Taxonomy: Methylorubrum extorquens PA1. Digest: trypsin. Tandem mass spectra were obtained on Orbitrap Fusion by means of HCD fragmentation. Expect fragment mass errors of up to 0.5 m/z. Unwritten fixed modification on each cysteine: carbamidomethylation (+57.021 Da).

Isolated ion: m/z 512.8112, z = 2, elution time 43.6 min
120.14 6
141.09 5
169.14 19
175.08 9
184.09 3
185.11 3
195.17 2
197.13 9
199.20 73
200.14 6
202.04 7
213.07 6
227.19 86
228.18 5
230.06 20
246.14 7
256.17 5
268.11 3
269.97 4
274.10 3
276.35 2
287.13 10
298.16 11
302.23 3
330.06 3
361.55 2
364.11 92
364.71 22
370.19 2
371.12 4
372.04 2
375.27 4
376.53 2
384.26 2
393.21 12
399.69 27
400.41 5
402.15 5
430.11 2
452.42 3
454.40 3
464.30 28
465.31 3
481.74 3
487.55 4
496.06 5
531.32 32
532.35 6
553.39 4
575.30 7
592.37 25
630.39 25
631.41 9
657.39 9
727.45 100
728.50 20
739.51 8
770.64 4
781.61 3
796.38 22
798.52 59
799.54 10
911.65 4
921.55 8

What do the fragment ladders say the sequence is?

From precursor m/z 512.8112 and charge 2+, the neutral mass comes to 1023.608 Da.

Starting from water plus a proton (19.018), the y series reads from the C-terminus:
y1 175.08: +156.06 = R
y2 274.10: +99.02 = V
y3 402.15: +128.05 = K/Q
y4 531.32: +129.17 = E
y5 630.39: +99.07 = V
y6 727.45: +97.06 = P
y7 798.52: +71.07 = A
y8 911.65: +113.13 = L/I
Delta (MH+ - last y): 112.97 = L/I

b series from the N-terminal end, starting value H+ (1.007):
b2 227.19: +226.18 = a mass that would fit E + P, or L/I + L/I
b3 298.16: +70.97 = A

With a calculated mass of 1023.608 Da, LLAPVEQVR is the matched peptide. The ladders do not distinguish L from I or K from Q.

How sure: confident
Fragment matches: 175.08 is y1, 199.20 is a2, 227.19 is b2, 256.17 is y2-H2O, 274.10 is y2, 298.16 is b3, 364.11 is y6++, 384.26 is y3-H2O, 399.69 is y7++, 402.15 is y3, 531.32 is y4, 532.35 is y4 isotope, 630.39 is y5, 631.41 is y5 isotope, 727.45 is y6, 728.50 is y6 isotope, 798.52 is y7, 799.54 is y7 isotope, 911.65 is y8